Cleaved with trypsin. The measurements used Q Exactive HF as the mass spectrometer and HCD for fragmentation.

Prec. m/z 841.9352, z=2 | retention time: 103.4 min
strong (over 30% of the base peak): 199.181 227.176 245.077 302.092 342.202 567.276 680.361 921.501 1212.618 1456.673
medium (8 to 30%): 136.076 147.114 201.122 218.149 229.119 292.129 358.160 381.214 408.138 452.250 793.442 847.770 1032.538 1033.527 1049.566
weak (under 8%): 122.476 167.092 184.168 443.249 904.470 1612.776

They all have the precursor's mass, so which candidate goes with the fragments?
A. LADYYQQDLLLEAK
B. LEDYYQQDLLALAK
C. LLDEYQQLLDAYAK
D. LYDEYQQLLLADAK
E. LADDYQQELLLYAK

LLDEYQQLLDAYAK, labeled C.

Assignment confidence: high
Peak assignments: 199.181 = a2, 227.176 = b2, 1456.673 = y12, 342.202 = b3, 680.361 = y6, 567.276 = y5, 921.501 = y8, 1212.618 = y10, 245.077 = internal DE, 1032.538 = y9-NH3, 793.442 = y7, 1049.566 = y9, 452.250 = y4, 218.149 = y2, 408.138 = internal DEY, 229.119 = internal LD, 381.214 = y3, 358.160 = internal LDE, 201.122 = y2-NH3, 136.076 = imm(Y), 147.114 = y1, 292.129 = internal YQ, 904.470 = y8-NH3